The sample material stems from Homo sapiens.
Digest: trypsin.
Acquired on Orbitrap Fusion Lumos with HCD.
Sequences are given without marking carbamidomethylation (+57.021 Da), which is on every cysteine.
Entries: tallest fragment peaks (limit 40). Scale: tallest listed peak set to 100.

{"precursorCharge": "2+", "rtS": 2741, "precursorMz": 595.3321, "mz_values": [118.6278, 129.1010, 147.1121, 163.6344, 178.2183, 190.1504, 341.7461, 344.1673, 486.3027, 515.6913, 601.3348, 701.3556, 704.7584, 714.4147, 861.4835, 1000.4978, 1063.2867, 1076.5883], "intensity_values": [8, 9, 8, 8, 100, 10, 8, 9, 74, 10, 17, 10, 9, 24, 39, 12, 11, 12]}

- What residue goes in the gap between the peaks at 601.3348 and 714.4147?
  The residue matching the gap of 113.0799 is leucine or isoleucine (L/I), residue mass 113.0841.

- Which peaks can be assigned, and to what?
  y_1 +K (147.1121); y_3 +PK(gg) (486.3027); y_4 +D (601.3348); y_5 +I (714.4147); y_6 +F (861.4835); y_8 +SQ (1076.5883); y_1-18 (129.1010)

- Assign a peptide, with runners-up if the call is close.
  ISQFIDPK(gg)K [98%]

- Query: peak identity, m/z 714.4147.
  m/z: 714.4147 | Ion: y_5 | Description: the last 5 residues (IDPKK), charge 1+

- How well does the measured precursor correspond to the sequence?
  Calculated m/z: 595.3324; error: -0.5 ppm.

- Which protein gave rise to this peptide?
  E3 ubiquitin-protein ligase DZIP3 (DZIP3, Q86Y13), residues 1080 to 1088.

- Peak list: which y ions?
  y1, y3, y4, y5, y6 and y8.